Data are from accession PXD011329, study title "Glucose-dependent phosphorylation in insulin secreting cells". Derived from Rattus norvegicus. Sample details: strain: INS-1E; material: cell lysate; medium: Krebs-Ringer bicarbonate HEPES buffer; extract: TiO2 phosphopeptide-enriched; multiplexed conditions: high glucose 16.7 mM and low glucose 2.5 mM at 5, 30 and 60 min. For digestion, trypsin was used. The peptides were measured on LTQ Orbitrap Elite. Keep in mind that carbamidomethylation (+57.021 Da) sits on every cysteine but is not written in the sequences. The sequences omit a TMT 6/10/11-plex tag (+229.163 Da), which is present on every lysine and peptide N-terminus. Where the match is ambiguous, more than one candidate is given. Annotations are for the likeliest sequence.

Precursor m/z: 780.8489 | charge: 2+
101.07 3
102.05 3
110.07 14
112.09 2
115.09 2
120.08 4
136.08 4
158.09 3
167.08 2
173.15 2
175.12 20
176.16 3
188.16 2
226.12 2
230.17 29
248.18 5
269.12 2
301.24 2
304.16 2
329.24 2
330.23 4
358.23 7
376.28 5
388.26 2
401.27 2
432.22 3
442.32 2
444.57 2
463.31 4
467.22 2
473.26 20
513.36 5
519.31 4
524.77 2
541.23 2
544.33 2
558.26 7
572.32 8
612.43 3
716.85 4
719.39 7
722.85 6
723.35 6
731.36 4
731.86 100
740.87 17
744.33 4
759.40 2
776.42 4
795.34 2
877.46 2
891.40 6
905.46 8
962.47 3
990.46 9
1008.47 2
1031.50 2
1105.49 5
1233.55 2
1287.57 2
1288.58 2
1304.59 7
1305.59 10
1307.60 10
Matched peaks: immonium Q 101.07, immonium E 102.05, immonium R-NH3 112.09, immonium F 120.08, y1-NH3 158.09, y1 175.12, tag ion 230.17, y2 304.16, a1 330.23, b1 358.23, y3 432.22, b2 473.26, a3 544.33, y5-H3PO4 558.26, b3 572.32, b4 719.39, p-H3PO4²⁺ 731.86, y7-H3PO4 744.33, b5 776.42, a6 877.46, y8-H3PO4 891.40, b6 905.46, b7 962.47, y9-H3PO4 990.46, b8-H3PO4 1031.50, y10-H3PO4 1105.49
Interpretation: QDVFGEGS(+79.97)QER (confidence 0.99)
Mods: phosphorylation on S8 | Chemical formula: C59[13C]4H99N17[15N]O26P | Calculated mass: 1559.6820 Da | Share of listed intensity explained: 64% | From protein: Solute carrier family 38 member 10 (Slc38a10, E9PT23) | Taxon: Rattus norvegicus | Measured neutral mass: 1559.683 Da